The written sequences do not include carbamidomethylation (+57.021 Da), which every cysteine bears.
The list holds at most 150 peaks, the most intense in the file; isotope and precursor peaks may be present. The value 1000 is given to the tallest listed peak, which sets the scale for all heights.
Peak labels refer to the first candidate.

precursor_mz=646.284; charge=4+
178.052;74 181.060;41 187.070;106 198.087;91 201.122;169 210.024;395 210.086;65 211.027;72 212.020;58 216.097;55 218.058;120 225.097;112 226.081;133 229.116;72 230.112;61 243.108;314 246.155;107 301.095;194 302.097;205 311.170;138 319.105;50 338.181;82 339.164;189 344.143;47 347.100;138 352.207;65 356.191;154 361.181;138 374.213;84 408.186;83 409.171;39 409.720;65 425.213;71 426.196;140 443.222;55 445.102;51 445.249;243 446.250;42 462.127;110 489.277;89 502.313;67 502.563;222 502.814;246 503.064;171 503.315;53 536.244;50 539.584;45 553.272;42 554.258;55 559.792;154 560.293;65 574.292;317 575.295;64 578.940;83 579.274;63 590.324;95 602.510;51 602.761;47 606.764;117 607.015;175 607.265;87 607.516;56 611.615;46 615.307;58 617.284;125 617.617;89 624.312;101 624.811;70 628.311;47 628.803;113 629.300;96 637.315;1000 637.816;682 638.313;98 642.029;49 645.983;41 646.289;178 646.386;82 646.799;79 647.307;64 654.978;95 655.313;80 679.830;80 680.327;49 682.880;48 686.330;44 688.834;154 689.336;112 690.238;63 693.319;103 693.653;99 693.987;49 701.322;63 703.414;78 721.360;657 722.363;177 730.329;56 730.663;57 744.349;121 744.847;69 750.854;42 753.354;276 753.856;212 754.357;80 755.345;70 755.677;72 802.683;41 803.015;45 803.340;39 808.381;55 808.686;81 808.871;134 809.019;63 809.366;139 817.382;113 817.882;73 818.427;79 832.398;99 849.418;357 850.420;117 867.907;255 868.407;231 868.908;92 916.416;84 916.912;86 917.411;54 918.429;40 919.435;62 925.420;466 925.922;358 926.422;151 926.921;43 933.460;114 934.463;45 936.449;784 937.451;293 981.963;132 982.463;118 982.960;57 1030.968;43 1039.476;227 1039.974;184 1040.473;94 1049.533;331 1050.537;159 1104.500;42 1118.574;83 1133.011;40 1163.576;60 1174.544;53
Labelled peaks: 301.095 -> b3-18 | 302.097 -> internal GED | 319.105 -> b3 | 344.143 -> internal DLD | 347.100 -> internal CGE | 352.207 -> y6^2+ | 361.181 -> y3 | 409.720 -> y7^2+ | 462.127 -> internal CGED | 489.277 -> y4 | 559.792 -> y10^2+ | 560.293 -> y10^2+ M+1 | 578.940 -> y15^3+ | 579.274 -> y15^3+ M+1 | 590.324 -> y5 | 606.764 -> y21^4+ | 607.015 -> y21^4+ M+1 | 607.265 -> y21^4+ M+2 | 607.516 -> y21^4+ M+3 | 615.307 -> y11-18^2+ | 617.284 -> y16^3+ | 617.617 -> y16^3+ M+1 | 624.312 -> y11^2+ | 624.811 -> y11^2+ M+1 | 642.029 -> parent-17^4+ | 646.289 -> parent^4+ | 654.978 -> y17^3+ | 655.313 -> y17^3+ M+1 | 679.830 -> y12-18^2+ | 680.327 -> y12-18^2+ M+1 | 688.834 -> y12^2+ | 689.336 -> y12^2+ M+1 | 693.319 -> y18^3+ | 693.653 -> y18^3+ M+1 | 693.987 -> y18^3+ M+2 | 703.414 -> y6 | 744.349 -> y13-18^2+ | 744.847 -> y13-18^2+ M+1 | 753.354 -> y13^2+ | 753.856 -> y13^2+ M+1 | 754.357 -> y13^2+ M+2 | 755.345 -> y20^3+ | 755.677 -> y20^3+ M+1 | 808.381 -> y14-18^2+ | 808.686 -> y21^3+ | 808.871 -> y14-17^2+ | 809.019 -> y21^3+ M+1 | 809.366 -> y21^3+ M+2 | 817.382 -> y14^2+ | 817.882 -> y14^2+ M+1 | 818.427 -> y7 | 867.907 -> y15^2+ | 868.407 -> y15^2+ M+1 | 868.908 -> y15^2+ M+2 | 925.420 -> y16^2+ | 925.922 -> y16^2+ M+1 | 926.422 -> y16^2+ M+2 | 926.921 -> y16^2+ M+3 | 933.460 -> y8 | 934.463 -> y8 M+1 | 981.963 -> y17^2+ | 982.463 -> y17^2+ M+1 | 982.960 -> y17^2+ M+2 | 1039.476 -> y18^2+ | 1039.974 -> y18^2+ M+1 | 1040.473 -> y18^2+ M+2 | 1118.574 -> y10
Peptide matches:
1) GTCGEDLDTQEEEGKDDLTKGER 99%
PTMs: only the fixed ones
Calculated monoisotopic mass: 2581.1086 Da
Intensity explained: 41%
Bonds covered: 17 of 22
Protein: G patch domain-containing protein 4 (Gpatch4, Q3TFK5)
Residues: 331-353
Neutral mass: 2581.107 Da
Stretches of unproven order: G1-T2, G4-E5, G14-K15, G21-R23

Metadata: The origin of the sample is Mus musculus. Conditions of this sample: strain: E14TG2a embryonic stem cells; material: nuclear extract; genotype: control (no tagged E2F6); treatment: anti-HA immunoprecipitation. Data acquired on Q Exactive Plus.